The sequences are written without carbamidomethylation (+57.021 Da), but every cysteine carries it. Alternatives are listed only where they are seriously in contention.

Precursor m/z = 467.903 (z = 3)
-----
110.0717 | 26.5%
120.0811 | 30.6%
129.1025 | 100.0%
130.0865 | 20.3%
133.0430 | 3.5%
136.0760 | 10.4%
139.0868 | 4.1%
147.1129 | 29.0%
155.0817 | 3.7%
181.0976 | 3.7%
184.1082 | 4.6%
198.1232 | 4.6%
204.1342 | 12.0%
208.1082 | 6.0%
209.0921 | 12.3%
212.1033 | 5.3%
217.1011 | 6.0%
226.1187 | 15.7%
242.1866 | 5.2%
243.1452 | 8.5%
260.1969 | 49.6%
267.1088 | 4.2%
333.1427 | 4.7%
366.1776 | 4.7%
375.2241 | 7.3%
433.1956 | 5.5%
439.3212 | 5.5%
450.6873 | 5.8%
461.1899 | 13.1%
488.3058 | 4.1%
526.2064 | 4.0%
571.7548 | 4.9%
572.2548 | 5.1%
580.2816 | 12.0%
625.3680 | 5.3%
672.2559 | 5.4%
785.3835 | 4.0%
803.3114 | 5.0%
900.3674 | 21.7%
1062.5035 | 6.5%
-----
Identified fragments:
mz,ion
110.0717,Imm-H
129.1025,y1-18
130.0865,y1-17
133.0430,Imm-C(cam)
136.0760,Imm-Y
147.1129,y1
155.0817,int. PG
184.1082,int. NP-28
212.1033,int. NP
226.1187,b2-17
242.1866,y2-18
243.1452,b2
260.1969,y2
366.1776,int. HID
375.2241,y3
488.3058,y4
526.2064,int. CHID
571.7548,b10^2+
572.2548,b10^2+ iso1
580.2816,y10^2+
625.3680,y5
672.2559,int. PGGYCH
1062.5035,y9
Suggested sequence: KNPGGYCHIDLK (secure, 99%)
Modifications: only the fixed ones
Chemical formula: C61H96N18O18S
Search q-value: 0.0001
Residues the ladder does not order: K1-N2, G4-C7

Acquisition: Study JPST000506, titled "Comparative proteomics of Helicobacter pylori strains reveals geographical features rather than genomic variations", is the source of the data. Sample conditions: organism: Helicobacter pylori. The proteins underwent trypsin digestion.